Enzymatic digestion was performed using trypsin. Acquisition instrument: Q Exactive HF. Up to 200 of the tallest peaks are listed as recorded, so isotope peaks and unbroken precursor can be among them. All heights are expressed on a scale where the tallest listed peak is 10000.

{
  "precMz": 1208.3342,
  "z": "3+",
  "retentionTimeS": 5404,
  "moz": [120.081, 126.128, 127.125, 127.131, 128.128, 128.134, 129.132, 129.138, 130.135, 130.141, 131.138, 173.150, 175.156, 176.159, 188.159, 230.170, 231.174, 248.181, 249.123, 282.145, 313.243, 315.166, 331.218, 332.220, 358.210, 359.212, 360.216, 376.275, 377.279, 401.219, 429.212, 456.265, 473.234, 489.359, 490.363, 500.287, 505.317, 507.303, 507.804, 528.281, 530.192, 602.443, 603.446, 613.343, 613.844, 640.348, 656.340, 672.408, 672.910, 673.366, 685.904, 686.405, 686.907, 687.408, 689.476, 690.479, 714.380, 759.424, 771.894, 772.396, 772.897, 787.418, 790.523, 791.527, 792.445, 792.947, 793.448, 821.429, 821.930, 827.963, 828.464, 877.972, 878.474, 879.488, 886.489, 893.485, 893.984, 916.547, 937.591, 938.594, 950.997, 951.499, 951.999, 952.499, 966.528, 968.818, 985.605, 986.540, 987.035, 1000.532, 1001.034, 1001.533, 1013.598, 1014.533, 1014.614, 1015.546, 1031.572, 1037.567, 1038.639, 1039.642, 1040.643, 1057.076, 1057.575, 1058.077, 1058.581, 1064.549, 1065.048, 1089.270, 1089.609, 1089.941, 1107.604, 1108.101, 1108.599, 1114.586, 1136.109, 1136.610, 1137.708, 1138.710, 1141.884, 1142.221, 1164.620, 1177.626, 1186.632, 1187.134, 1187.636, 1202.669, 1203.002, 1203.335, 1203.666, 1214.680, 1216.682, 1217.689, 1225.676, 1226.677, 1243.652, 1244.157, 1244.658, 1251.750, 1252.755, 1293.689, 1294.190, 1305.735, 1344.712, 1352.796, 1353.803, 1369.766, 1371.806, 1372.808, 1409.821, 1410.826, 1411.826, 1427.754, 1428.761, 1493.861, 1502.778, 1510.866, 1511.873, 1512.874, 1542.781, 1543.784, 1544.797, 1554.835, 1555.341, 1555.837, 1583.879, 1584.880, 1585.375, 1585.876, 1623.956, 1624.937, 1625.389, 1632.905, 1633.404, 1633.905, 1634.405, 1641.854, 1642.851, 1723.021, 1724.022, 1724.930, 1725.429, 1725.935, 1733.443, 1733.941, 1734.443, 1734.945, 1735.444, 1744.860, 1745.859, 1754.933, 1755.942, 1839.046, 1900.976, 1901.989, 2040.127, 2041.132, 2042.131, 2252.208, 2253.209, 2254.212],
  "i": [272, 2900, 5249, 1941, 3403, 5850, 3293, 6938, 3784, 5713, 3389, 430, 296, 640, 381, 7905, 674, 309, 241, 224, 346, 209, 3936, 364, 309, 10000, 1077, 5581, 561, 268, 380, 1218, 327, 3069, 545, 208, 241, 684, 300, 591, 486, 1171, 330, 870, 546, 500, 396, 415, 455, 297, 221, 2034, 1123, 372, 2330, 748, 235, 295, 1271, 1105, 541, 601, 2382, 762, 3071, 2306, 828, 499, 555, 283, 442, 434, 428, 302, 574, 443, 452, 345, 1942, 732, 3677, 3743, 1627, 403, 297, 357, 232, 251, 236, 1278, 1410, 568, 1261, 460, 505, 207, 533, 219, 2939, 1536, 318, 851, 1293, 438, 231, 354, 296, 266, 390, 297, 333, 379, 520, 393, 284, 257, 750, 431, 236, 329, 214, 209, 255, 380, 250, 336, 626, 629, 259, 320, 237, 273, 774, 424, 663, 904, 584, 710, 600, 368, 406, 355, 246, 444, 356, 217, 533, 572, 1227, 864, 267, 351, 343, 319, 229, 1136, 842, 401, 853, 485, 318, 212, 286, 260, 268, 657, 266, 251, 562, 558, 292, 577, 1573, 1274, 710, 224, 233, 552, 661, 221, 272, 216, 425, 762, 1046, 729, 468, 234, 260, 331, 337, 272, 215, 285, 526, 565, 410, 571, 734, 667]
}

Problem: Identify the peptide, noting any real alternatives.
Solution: {"(+229.16)-EPPSFVQK(+229.16)PDAMDVLTGTNVTFTSIIK(+229.16)": "99%"}

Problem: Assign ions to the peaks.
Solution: 120.081 Imm-F, 126.128 reporter ion, 127.125 reporter ion, 127.131 reporter ion, 128.128 reporter ion, 128.134 reporter ion, 129.132 reporter ion, 129.138 reporter ion, 130.135 reporter ion, 130.141 reporter ion, 131.138 reporter ion, 230.170 whole tag, 231.174 whole tag 13C, 249.123 int TF, 282.145 int PPS, 315.166 int TNV, 331.218 a1, 332.220 a1 13C, 359.212 b1, 360.216 b1 13C, 376.275 y1, 377.279 y1 13C, 429.212 int PPSF, 456.265 b2, 489.359 y2, 490.363 y2 13C, 528.281 int PPSFV, 530.192 int PDAMD, 602.443 y3, 603.446 y3 13C, 640.348 b4, 656.340 int PPSFVQ, 686.405 b8(2+), 686.907 b8(2+) 13C, 687.408 b8(2+) 13C2, 689.476 y4, 690.479 y4 13C, 759.424 a5, 787.418 b5, 790.523 y5, 791.527 y5 13C, 792.445 b10(2+), 792.947 b10(2+) 13C, 793.448 b10(2+) 13C2, 827.963 b11(2+), 828.464 b11(2+) 13C, 886.489 b6, 893.485 b12(2+), 893.984 b12(2+) 13C, 916.547 int PSFVQK(+229.16), 937.591 y6, 938.594 y6 13C, 950.997 b13(2+), 951.499 b13(2+) 13C, 951.999 b13(2+) 13C2, 952.499 b13(2+) 13C3, 1000.532 b14(2+), 1001.034 b14(2+) 13C, 1001.533 b14(2+) 13C2, 1038.639 y7, 1039.642 y7 13C, 1040.643 y7 13C2, 1057.076 b15(2+), 1057.575 b15(2+) 13C, 1058.077 b15(2+) 13C2, 1058.581 b15(2+) 13C3, 1107.604 b16(2+), 1108.101 b16(2+) 13C, 1108.599 b16(2+) 13C2, 1136.109 b17(2+), 1136.610 b17(2+) 13C, 1137.708 y8, 1138.710 y8 13C, 1177.626 b18-H2O(2+), 1186.632 b18(2+), 1187.134 b18(2+) 13C, 1187.636 b18(2+) 13C2, 1202.669 precursor-NH3(3+), 1203.002 precursor-NH3(3+) 13C, 1203.335 precursor-NH3(3+) 13C2, 1203.666 precursor-NH3(3+) 13C3, 1243.652 b19(2+), 1244.157 b19(2+) 13C, 1244.658 b19(2+) 13C2, 1251.750 y9, 1252.755 y9 13C, 1352.796 y10, 1353.803 y10 13C, 1371.806 b8, 1372.808 b8 13C, 1409.821 y11, 1410.826 y11 13C, 1411.826 y11 13C2, 1502.778 b24-NH3(2+), 1510.866 y12, 1511.873 y12 13C, 1512.874 y12 13C2, 1583.879 b10, 1623.956 y13, 1624.937 y13 13C, 1632.905 y26(2+), 1633.404 y26(2+) 13C, 1633.905 y26(2+) 13C2, 1634.405 y26(2+) 13C3, 1723.021 y14, 1724.022 y14 13C, 1900.976 b13, 1901.989 b13 13C, 2040.127 y17, 2041.132 y17 13C, 2042.131 y17 13C2, 2252.208 y19, 2253.209 y19 13C, 2254.212 y19 13C2

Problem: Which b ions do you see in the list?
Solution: b1, b2, b4, b5, b6, b8, b10, b11, b12, b13, b14, b15, b16, b17, b18 and b19.

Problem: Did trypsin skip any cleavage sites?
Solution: Zero.

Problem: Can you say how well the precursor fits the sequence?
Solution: We calculate m/z 1208.3385, so the error is -3.6 ppm.